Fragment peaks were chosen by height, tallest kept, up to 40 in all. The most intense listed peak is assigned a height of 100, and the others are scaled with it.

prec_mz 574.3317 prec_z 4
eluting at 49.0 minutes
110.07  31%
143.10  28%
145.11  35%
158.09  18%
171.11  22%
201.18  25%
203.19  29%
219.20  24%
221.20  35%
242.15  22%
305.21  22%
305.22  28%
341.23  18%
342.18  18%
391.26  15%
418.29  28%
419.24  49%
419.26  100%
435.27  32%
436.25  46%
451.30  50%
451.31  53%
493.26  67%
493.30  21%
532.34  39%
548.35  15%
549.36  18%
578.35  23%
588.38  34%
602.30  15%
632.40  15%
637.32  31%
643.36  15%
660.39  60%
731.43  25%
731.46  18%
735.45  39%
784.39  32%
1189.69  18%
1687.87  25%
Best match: (itraq8)-NLQAFQVLQNVFHK(itraq8)
Posterior probability: 0.99
Other candidates: none in contention
Modifications: an iTRAQ 8-plex tag on the N-terminus and an iTRAQ 8-plex tag on K14
Molecular formula: C92[13C]14H168N28[15N]2O26
Taxon: Felis catus
Precursor neutral mass: 2293.298 Da
Order taken from the database: F5-V7, L8-V11
Assigned peaks:
* 110.07 = immonium H
* 305.21 = intact tag
* 391.26 = a1
* 419.26 = b1
* 451.31 = y1
* 532.34 = b2
* 588.38 = y2
* 632.40 = a3
* 660.39 = b3
* 731.43 = b4
* 735.45 = y3
* 1189.69 = y7

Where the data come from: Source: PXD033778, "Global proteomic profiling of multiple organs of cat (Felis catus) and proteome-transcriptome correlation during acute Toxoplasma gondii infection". Sampled organism(s): Felis catus. Experimental condition: time: 7 days post-infection. The digestion used trypsin. Tandem mass spectra were obtained on TripleTOF 5600.